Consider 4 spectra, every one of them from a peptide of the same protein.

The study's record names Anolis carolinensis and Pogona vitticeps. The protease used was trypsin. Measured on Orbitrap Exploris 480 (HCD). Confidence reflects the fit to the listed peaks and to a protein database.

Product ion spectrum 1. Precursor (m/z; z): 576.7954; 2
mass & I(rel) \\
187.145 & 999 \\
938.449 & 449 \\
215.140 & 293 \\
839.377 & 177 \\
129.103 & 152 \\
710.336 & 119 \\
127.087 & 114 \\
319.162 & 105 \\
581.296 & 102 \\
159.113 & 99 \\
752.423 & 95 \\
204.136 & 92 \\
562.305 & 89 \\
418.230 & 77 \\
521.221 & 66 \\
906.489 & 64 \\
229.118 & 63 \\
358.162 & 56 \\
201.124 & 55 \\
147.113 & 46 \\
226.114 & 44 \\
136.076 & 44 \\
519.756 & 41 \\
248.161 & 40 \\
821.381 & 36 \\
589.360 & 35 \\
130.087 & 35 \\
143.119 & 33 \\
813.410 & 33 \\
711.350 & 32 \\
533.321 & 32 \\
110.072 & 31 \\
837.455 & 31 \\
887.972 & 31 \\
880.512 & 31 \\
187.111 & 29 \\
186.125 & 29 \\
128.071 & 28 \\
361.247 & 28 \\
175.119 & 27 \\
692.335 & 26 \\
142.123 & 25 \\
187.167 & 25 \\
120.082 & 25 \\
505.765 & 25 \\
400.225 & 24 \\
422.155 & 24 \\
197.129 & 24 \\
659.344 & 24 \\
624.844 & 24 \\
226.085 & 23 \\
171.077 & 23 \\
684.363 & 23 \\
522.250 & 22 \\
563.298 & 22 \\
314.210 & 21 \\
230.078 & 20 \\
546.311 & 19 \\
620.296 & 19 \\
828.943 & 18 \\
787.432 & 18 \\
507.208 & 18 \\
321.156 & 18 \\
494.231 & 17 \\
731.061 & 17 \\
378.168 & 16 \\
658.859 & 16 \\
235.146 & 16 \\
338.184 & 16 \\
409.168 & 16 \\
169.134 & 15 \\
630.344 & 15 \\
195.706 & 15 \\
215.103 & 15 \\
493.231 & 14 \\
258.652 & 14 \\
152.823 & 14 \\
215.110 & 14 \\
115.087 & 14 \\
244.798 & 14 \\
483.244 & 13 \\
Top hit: TIVEEYVDGK, almost certain, 99%
Annotated peaks:
y1-H2O+: 129.103
y1-NH3+: 130.087
Imm-Y: 136.076
y1+: 147.113
y2-H2O+: 186.125
y2-NH3+: 187.111
a2+: 187.145
b2-H2O+: 197.129
internal-VE-CO: 201.124
y2+: 204.136
internal-VD: 215.103
b2+: 215.140
internal-VE: 229.118
b3+: 314.210
y3+: 319.162
internal-VEE: 358.162
internal-YVD: 378.168
y4-H2O+: 400.225
y4+: 418.230
internal-EEY: 422.155
internal-EYVD: 507.208
y5+: 581.296
y6-H2O+: 692.335
y6+: 710.336
y7-H2O+: 821.381
y7+: 839.377
y8+: 938.449

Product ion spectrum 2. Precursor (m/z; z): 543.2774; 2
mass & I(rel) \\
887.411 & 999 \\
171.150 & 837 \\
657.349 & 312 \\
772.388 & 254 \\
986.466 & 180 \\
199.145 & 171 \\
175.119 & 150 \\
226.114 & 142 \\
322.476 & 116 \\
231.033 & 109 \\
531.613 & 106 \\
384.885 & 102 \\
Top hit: VVDDLTMHR, almost certain, 99%
Annotated peaks:
a2+: 171.150
y1+: 175.119
b2+: 199.145
y5+: 657.349
y6+: 772.388
y7+: 887.411
y8+: 986.466

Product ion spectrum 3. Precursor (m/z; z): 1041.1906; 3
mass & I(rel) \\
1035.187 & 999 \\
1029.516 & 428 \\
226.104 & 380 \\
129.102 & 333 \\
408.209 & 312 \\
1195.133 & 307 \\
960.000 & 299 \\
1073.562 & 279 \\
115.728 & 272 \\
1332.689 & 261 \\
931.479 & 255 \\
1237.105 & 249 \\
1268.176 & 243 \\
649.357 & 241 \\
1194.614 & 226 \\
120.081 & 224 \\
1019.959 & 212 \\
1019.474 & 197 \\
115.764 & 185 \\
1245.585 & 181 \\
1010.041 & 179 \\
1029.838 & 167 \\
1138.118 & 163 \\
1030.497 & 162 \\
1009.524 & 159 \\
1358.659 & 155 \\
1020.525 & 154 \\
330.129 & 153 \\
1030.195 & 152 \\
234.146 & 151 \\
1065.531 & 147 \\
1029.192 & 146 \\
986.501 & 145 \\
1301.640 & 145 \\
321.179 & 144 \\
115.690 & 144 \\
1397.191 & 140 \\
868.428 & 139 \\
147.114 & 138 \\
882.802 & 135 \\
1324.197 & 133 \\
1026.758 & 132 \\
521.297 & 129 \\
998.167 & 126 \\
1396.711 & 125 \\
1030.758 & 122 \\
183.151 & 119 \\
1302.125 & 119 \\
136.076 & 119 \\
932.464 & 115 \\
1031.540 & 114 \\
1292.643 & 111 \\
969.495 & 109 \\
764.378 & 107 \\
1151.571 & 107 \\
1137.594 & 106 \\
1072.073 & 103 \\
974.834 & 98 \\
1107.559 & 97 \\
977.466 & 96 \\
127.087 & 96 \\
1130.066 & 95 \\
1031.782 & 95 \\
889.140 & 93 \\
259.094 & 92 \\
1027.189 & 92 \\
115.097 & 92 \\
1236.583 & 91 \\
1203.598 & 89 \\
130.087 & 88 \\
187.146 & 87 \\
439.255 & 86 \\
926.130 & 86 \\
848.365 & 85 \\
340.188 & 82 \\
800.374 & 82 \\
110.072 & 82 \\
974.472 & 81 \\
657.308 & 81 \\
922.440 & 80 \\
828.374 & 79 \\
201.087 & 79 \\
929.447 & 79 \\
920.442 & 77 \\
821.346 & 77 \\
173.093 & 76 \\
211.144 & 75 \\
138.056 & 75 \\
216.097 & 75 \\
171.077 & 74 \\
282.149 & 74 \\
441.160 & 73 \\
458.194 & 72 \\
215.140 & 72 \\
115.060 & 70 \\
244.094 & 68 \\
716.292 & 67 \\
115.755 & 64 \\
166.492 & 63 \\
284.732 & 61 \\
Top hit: EAEEQFNKQVGALRQEISSNVDQLSSSK, almost certain, 99%
Annotated peaks:
Imm-F: 120.081
y1-H2O+: 129.102
y1-NH3+: 130.087
y1+: 147.114
a2+: 173.093
b2+: 201.087
internal-DQ-CO: 216.097
y2+: 234.146
internal-DQ: 244.094
internal-EE: 259.094
y3+: 321.179
b3+: 330.129
y4+: 408.209
b4-H2O+: 441.160
y5+: 521.297
y6+: 649.357
b12-H2O++: 657.308
b6-H2O+: 716.292
y7+: 764.378
b16-H2O++: 920.442
b16++: 929.447
y17++: 931.479
y18++: 960.000
y27+++: 998.167
y19++: 1009.524
b18-H2O++: 1020.525
b18++: 1029.516
precursor-H2O+++: 1035.187
y20++: 1073.562
b20++: 1130.066
y21++: 1137.594
y11+: 1151.571
y22++: 1194.614
b22++: 1237.105
y23++: 1268.176
b23-NH3++: 1292.643
y25++: 1396.711

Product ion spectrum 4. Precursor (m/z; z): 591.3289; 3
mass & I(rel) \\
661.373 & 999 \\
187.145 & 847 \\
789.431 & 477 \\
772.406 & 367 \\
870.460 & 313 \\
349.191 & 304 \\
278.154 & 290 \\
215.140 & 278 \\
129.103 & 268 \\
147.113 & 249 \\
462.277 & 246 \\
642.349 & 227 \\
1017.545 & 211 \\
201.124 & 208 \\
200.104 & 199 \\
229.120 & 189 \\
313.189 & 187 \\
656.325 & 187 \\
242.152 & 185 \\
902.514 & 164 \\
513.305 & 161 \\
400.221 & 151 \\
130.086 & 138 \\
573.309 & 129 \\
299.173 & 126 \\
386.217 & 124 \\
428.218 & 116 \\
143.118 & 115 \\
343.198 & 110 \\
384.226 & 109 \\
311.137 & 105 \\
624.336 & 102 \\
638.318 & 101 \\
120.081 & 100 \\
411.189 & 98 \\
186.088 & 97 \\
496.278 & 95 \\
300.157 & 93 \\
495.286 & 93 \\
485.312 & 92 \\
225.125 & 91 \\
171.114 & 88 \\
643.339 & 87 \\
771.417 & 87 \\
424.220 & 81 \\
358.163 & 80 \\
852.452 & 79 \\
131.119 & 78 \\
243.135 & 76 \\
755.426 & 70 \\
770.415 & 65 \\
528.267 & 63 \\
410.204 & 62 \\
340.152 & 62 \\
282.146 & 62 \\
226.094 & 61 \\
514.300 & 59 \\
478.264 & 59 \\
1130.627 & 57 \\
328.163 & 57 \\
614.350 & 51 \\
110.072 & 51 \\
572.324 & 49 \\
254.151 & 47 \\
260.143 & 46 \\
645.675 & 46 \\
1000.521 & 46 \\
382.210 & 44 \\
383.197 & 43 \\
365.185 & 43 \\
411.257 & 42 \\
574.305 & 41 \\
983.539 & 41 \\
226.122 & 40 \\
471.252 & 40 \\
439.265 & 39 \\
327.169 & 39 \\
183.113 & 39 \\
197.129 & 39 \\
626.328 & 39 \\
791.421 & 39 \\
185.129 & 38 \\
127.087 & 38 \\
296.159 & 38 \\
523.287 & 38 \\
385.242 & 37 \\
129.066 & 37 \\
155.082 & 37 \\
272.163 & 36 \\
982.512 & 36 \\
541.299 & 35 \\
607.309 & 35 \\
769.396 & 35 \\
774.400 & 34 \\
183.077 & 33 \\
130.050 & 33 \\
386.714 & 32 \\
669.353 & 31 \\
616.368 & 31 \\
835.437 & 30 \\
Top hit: TLQGLELDLQAQLAMK, almost certain, 99%
Annotated peaks:
y1-H2O+: 129.103
y1-NH3+: 130.086
internal-GL-CO: 143.118
y1+: 147.113
internal-GL: 171.114
internal-LA: 185.129
internal-QG: 186.088
a2+: 187.145
b2-H2O+: 197.129
internal-QA: 200.104
internal-LD-CO: 201.124
b2+: 215.140
internal-LE-H2O: 225.125
internal-LD: 229.120
internal-LQ: 242.152
internal-LE: 243.135
y2-H2O+: 260.143
y2+: 278.154
internal-GLE-H2O: 282.146
internal-LQG: 299.173
internal-GLE: 300.157
internal-LQA: 313.189
internal-QAQ: 328.163
internal-ELD-H2O: 340.152
b3+: 343.198
y3+: 349.191
internal-ELD: 358.163
b4-H2O+: 382.210
b4-NH3+: 383.197
internal-AQLA: 384.226
b4+: 400.221
internal-QGLE: 428.218
y4+: 462.277
a5+: 485.312
b5-NH3+: 496.278
b5+: 513.305
y5-NH3+: 573.309
a6+: 614.350
b6-H2O+: 624.336
b6+: 642.349
y6+: 661.373
b7+: 755.426
y14-H2O++: 770.415
y7-NH3+: 772.406
y7+: 789.431
b8-H2O+: 852.452
b8+: 870.460
y8+: 902.514
b9+: 983.539
y9-NH3+: 1000.521
y9+: 1017.545
y10+: 1130.627

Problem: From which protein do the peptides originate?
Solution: IF rod domain-containing protein (LOC110074871, A0ABM5GM12, Pogona vitticeps).

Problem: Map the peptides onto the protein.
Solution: VVDDLTMHR (725-733), EAEEQFNKQVGALRQEISSNVDQLSSSK (802-829), TLQGLELDLQAQLAMK (838-853), TIVEEYVDGK (958-967).

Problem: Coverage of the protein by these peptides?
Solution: 63 of the 982 residues, or 6%.